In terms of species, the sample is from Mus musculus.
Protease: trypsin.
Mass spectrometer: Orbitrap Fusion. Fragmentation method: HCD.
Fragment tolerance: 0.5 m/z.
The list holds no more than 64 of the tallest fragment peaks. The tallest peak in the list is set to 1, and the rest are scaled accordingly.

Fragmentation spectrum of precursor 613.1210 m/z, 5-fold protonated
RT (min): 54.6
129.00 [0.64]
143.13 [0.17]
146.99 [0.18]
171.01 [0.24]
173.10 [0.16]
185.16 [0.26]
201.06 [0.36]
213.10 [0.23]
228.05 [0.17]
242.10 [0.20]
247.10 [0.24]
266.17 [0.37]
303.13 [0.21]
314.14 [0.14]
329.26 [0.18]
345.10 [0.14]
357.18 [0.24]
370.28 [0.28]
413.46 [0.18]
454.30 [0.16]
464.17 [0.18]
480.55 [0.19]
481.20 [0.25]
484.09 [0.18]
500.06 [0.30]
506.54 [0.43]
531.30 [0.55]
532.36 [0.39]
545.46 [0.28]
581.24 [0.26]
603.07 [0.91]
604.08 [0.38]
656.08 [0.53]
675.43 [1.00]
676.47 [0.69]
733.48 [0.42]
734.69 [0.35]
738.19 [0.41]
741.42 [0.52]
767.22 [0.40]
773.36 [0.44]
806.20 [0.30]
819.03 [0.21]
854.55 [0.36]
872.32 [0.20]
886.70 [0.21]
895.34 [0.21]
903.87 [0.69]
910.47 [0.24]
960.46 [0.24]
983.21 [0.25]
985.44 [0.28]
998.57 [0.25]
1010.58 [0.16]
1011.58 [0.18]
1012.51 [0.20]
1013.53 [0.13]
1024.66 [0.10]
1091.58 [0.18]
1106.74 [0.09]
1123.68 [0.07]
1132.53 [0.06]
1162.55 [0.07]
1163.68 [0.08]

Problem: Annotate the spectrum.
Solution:
b2 247.10
y2 303.13
y4 545.46
y6 773.36
b8 872.32
y15^2+ 903.87
y7 910.47
b9 985.44
y9 1123.68
y21-18^2+ 1163.68

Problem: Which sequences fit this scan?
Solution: MDIDRSPGLLGTPDLKTQNVHVEIEQR
Confidence: 0.99